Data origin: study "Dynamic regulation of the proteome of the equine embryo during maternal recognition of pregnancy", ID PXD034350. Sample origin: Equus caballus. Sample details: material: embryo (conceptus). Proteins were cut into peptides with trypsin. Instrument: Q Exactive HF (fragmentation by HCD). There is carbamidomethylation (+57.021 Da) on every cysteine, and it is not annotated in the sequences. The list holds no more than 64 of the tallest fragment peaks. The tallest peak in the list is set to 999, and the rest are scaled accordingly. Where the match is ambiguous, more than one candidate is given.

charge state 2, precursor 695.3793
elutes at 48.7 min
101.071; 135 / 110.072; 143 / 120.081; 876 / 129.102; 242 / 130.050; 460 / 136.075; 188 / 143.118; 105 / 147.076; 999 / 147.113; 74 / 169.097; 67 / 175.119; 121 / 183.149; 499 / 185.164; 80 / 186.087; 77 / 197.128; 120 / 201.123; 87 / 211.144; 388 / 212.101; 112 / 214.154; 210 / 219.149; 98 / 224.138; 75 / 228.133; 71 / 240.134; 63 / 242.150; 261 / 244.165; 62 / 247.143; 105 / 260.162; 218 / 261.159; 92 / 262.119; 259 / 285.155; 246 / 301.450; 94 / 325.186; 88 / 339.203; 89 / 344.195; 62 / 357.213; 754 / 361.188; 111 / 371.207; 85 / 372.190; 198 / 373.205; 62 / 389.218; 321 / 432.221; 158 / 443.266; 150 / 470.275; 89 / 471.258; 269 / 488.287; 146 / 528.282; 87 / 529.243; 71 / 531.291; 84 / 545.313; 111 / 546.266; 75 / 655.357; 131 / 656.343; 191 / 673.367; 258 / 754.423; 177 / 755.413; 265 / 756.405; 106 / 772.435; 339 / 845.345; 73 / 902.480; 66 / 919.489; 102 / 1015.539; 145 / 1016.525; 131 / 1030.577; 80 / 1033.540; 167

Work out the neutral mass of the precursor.
Subtract 1.00728 from the m/z and multiply the result by 2: 1388.744 Da.

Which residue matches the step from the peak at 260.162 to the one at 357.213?
The residue mass of proline (P) is 97.053, which matches the gap of 97.051.

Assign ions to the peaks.
y1 147.076, y2 260.162, y3 357.213, y4 471.258, y8 902.480, b2 242.150, b3 389.218, b4 488.287, b5 545.313, b6 673.367, b7 772.435, b9 1033.540, y1-NH3 130.050, y3-H2O 339.203, b2-H2O 224.138, b3-H2O 371.207, b3-NH3 372.190, b4-H2O 470.275, b5-NH3 528.282, b6-H2O 655.357, b6-NH3 656.343, b7-H2O 754.423, b7-NH3 755.413, b9-H2O 1015.539, b9-NH3 1016.525, a1 101.071, a2 214.154, internal PL-CO 183.149, internal GQ 186.087, internal PL 211.144, internal NP 212.101, internal FV-CO 219.149, internal QV 228.133, internal FV 247.143, internal LF 261.159, internal FN 262.119, internal VGQ 285.155, internal NPL 325.186, internal VFN 361.188, internal FVGQ 432.221, imm(F) 120.081

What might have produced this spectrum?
{"QLFVGQVFNPLQ": "firm, 99%"}

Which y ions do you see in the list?
y1, y2, y3, y4 and y8.